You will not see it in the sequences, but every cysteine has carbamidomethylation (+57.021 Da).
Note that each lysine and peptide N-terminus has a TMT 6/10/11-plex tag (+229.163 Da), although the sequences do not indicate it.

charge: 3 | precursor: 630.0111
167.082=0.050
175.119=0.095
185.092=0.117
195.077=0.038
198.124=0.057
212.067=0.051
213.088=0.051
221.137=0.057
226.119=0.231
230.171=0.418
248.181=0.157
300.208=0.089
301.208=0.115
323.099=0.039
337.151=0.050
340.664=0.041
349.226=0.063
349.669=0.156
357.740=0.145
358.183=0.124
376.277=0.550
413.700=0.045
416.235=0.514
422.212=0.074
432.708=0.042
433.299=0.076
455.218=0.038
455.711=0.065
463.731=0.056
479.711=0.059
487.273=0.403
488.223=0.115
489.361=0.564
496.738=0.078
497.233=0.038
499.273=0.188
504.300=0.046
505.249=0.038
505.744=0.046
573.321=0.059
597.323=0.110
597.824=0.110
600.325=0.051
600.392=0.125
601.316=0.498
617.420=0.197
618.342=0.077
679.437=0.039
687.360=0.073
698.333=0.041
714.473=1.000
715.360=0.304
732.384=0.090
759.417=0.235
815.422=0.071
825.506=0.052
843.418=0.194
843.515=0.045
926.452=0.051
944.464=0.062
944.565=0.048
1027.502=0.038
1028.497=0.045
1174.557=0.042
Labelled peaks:
376.277,y1
489.361,y2
617.420,y3
714.473,y4
357.740,y4++
843.515,y5
944.565,y6
301.208,b1
416.235,b2
487.273,b3
601.316,b4
715.360,b5
843.418,b6
944.464,b7
1174.557,b9
600.392,y3-NH3
349.226,y4-NH3++
825.506,y5-H2O
698.333,b5-NH3
926.452,b7-H2O
1027.502,b8-H2O
1028.497,b8-NH3
573.321,a4
687.360,a5
815.422,a6
198.124,internal-PQ-CO
226.119,internal-PQ
230.171,whole tag
Best candidate: ADANNQTTEPQLK
Conf.: 99%
Formula: C74[13C]8H136N20[15N]2O28
Calculated mass: 1887.0104 Da
Precursor mass error: +0.6 ppm
Matched intensity: 68%
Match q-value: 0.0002
From protein: Neutrophil cytosol factor 2 (NCF2, P19878)
Protein positions: 445-457
Organism: Homo sapiens
Precursor neutral mass: 1887.011 Da
Order not shown by the fragments: none

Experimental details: Sample species: Homo sapiens. Conditions of this sample: material: lung tissue; clinical group: never-smoker lung adenocarcinoma without EGFR or ALK alteration; extract: tryptic peptides, high-pH reversed-phase fraction, global proteome; fraction: 24. The proteins underwent trypsin digestion. The fragmentation method was HCD, and the measurements were made on Q Exactive.